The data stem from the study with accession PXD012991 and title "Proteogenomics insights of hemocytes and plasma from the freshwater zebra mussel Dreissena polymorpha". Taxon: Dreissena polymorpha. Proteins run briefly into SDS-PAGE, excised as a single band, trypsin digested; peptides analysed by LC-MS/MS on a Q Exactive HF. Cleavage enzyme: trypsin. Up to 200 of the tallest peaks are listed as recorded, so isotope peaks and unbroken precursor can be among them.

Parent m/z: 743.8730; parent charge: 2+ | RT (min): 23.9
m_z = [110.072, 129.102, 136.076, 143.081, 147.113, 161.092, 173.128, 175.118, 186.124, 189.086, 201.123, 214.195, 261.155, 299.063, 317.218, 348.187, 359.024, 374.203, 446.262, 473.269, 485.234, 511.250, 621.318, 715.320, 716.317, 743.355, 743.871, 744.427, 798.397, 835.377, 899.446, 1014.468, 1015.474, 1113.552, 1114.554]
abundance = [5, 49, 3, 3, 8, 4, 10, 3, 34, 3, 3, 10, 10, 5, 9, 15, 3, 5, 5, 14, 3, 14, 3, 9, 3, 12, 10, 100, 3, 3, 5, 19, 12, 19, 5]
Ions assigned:
  147.113 y(1) +K
  261.155 y(3) +GG
  348.187 y(4) +S
  511.250 y(5) +Y
  798.397 y(8) +STV
  899.446 y(9) +T
  1014.468 y(10) +D
  1113.552 y(11) +V
  621.318 y(12)++ +K
  189.086 b(2) +ST
  374.203 b(4) +GK
  473.269 b(5) +V
  129.102 y(1)-H2O
  186.124 y(2)-H2O
  161.092 a(2)
  743.871 precursor++
  173.128 internal TV-CO
  201.123 internal TV
  136.076 Y immonium
  1015.474 y(10) M+1
  1114.554 y(11) M+1
Peptide call: STGKVDTSTVYSGGK - 0.99
Theoretical neutral mass: 1485.7311 Da | Precursor error: +0.2 ppm | Measured neutral mass: 1485.731 Da | Order taken from the database: S1-T2, S8-V10